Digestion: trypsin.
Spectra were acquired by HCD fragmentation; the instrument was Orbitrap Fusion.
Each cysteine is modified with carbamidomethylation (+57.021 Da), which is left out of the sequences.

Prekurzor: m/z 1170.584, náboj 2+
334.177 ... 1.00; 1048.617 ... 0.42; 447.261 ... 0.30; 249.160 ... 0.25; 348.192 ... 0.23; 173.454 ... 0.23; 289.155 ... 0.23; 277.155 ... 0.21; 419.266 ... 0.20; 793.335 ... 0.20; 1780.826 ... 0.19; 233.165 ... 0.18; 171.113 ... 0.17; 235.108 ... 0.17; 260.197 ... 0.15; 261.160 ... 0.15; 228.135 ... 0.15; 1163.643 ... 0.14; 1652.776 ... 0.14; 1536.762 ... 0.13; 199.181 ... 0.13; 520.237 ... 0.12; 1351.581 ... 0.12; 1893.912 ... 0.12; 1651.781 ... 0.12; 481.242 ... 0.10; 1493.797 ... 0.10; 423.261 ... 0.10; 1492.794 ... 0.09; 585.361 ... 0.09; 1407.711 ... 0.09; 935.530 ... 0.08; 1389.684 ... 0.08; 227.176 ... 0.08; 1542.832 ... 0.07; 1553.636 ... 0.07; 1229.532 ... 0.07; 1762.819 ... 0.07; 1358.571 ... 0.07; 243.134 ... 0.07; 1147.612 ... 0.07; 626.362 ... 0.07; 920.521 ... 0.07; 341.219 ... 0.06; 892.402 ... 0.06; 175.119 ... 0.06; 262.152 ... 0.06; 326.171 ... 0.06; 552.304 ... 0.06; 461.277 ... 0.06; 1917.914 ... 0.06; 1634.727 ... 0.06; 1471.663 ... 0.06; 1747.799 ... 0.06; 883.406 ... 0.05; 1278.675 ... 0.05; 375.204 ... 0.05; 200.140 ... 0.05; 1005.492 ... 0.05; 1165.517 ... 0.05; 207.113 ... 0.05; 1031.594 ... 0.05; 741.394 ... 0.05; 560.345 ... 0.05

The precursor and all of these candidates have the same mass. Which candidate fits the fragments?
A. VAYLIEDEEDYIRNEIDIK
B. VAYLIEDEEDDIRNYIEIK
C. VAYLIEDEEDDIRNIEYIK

VAYLIEDEEDDIRNIEYIK, choice C.

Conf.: confident
Labelled peaks: 260.197 is y2, 423.261 is y3, 552.304 is y4, 935.530 is y7, 1048.617 is y8, 1163.643 is y9, 1278.675 is y10, 1407.711 is y11, 1536.762 is y12, 1651.781 is y13, 1780.826 is y14, 1893.912 is y15, 171.113 is b2, 334.177 is b3, 447.261 is b4, 560.345 is b5, 1917.914 is b16, 1031.594 is y8-NH3, 1762.819 is y14-H2O, 419.266 is a4, 199.181 is int LI-CO, 200.140 is int NI-CO, 207.113 is int AY-CO, 227.176 is int LI, 228.135 is int NI, 235.108 is int AY, 243.134 is int IE, 249.160 is int YL-CO, 277.155 is int YL, 348.192 is int AYL, 461.277 is int AYLI, 520.237 is int NIEY, 1652.776 is y13 13C